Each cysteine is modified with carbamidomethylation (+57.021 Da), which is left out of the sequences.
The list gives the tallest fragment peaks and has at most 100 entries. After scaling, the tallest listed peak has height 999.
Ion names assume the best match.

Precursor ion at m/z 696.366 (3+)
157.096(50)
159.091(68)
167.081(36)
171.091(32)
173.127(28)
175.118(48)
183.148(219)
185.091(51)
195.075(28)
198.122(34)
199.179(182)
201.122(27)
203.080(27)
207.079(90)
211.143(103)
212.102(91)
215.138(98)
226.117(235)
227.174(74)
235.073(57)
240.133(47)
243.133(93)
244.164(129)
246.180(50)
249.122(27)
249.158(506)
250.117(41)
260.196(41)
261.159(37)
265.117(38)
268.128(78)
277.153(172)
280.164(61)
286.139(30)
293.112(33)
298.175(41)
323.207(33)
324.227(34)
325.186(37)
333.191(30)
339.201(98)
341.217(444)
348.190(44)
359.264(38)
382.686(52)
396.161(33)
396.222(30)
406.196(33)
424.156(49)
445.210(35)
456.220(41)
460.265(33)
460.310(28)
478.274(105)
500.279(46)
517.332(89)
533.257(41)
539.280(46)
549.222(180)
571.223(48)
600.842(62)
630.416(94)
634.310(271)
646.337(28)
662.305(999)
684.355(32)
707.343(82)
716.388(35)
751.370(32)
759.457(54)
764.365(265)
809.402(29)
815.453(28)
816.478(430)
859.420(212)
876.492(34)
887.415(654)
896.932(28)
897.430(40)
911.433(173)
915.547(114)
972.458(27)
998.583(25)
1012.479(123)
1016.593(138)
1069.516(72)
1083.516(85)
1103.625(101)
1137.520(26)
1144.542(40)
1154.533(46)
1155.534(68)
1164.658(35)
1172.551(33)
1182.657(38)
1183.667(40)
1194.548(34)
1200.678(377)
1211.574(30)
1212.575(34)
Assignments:
| m/z | ion |
|---|---|
| 260.196 | y2 |
| 268.128 | internal-PST-H2O |
| 286.139 | internal-PST |
| 339.201 | internal-LPQ |
| 359.264 | y3 |
| 396.222 | internal-GLPQ |
| 460.310 | y4 |
| 517.332 | y5 |
| 549.222 | b4 |
| 600.842 | y12++ |
| 630.416 | y6 |
| 634.310 | a5 |
| 662.305 | b5 |
| 759.457 | y7 |
| 816.478 | y8 |
| 859.420 | a7 |
| 887.415 | b7 |
| 915.547 | y9 |
| 998.583 | y10-H2O |
| 1016.593 | y10 |
| 1103.625 | y11 |
| 1154.533 | b10-H2O |
| 1172.551 | b10 |
| 1182.657 | y12-H2O |
| 1183.667 | y12-H2O isotope |
| 1200.678 | y12 |
Likeliest peptide: [Formyl]-RFCGLPQPSTVGELGTVLK
Confidence: strong
Modifications: formylation on the N-terminus; Chemical formula: C92H151N25O28S; Monoisotopic mass: 2086.0881 Da; Share of listed intensity explained: 44%; Protein match: Myeloperoxidase (Mpo, P11247); Location: 578-596; Precursor neutral mass: 2086.076 Da; Order not shown by the fragments: R1-G4, P6-Q7, L18-K19

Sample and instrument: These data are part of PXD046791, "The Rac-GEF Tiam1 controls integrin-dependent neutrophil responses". Sample origin: Mus musculus. Experimental condition: material: neutrophils; treatment: fMLP; bait GST-Rac1-G15A; extract: GST-Rac1-G15A pull-down, high-pH reversed-phase fractions. enzyme=trypsin. These are HCD spectra acquired on Orbitrap Fusion Lumos.